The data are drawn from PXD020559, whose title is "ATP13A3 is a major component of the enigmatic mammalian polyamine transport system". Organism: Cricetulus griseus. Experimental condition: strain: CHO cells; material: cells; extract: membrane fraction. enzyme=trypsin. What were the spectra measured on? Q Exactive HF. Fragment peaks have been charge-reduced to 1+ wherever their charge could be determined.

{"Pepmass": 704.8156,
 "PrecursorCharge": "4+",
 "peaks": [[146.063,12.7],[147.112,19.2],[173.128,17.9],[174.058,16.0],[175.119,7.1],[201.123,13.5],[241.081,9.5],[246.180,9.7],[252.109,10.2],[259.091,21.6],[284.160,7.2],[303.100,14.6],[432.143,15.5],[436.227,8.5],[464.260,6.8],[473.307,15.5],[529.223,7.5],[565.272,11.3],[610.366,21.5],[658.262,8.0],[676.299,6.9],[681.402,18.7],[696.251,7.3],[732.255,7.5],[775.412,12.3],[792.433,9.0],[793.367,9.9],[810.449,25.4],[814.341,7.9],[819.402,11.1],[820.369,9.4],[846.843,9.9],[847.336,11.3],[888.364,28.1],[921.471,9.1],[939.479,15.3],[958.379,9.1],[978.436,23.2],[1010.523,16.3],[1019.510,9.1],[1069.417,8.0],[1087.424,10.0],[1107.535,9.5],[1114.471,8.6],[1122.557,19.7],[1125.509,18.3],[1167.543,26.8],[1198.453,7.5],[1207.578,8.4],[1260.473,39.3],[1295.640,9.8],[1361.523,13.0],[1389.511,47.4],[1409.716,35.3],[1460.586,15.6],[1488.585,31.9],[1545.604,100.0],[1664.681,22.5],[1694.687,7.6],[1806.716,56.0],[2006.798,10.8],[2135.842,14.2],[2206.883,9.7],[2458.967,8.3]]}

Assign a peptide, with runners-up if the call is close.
{"[Acetyl]-MEEYHRPC[Carbamidomethyl]DEVGFNAEEAHNIVK": 0.99}

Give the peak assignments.
a1 = 146.063 | y1 = 147.112 | b1 = 174.058 | int(EE-H2O) = 241.081 | y2 = 246.180 | int(HN) = 252.109 | int(EE) = 259.091 | b2 = 303.100 | b3 = 432.143 | int(AHNI) = 436.227 | int(HNIV) = 464.260 | y4 = 473.307 | y5 = 610.366 | y6 = 681.402 | y7-H2O = 792.433 | y7 = 810.449 | b13++ = 846.843 | b6 = 888.364 | y8-H2O = 921.471 | y8 = 939.479 | y9 = 1010.523 | y10-NH3 = 1107.535 | b9 = 1260.473 | a10 = 1361.523 | b10 = 1389.511 | y13-H2O = 1409.716 | a11 = 1460.586 | b11 = 1488.585 | b12 = 1545.604 | b14 = 1806.716 | b16 = 2006.798 | b17 = 2135.842 | b18 = 2206.883

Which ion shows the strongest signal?
The m/z 1545.604 peak is b12, meaning the first 12 residues (MEEYHRPCDEVG), charge 1+.

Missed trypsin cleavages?
Zero.

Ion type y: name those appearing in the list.
y1, y2, y4, y5, y6, y7, y8 and y9.